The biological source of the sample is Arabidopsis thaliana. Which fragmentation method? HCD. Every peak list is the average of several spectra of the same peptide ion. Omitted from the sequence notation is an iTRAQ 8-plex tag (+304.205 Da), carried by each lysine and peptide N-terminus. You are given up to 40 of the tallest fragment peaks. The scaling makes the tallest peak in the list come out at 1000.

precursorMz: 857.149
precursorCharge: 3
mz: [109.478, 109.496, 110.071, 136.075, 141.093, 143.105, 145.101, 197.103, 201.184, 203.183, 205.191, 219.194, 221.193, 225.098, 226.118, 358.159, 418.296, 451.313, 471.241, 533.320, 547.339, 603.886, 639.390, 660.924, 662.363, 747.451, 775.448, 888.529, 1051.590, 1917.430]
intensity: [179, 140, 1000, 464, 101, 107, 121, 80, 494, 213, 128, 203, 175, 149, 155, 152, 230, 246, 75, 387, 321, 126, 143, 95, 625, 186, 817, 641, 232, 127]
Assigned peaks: {"110.07": "immonium H", "775.45": "b(4)", "888.53": "b(5)", "662.36": "b(3)", "136.08": "immonium Y", "533.32": "b(2)", "451.31": "y(1)", "1051.59": "b(6)", "418.30": "b(1)", "747.45": "a(4)", "358.16": "int DEL", "225.10": "int SH", "639.39": "y(3)", "197.10": "int SH-CO", "471.24": "int DELI"}
Putative peptide: LDELIYVESHLSNLSTK (0.99)
Formula: C101[13C]14H189N27[15N]2O36; Monoisotopic mass: 2568.4260 Da; Share of listed intensity explained: 67%; Species: Arabidopsis thaliana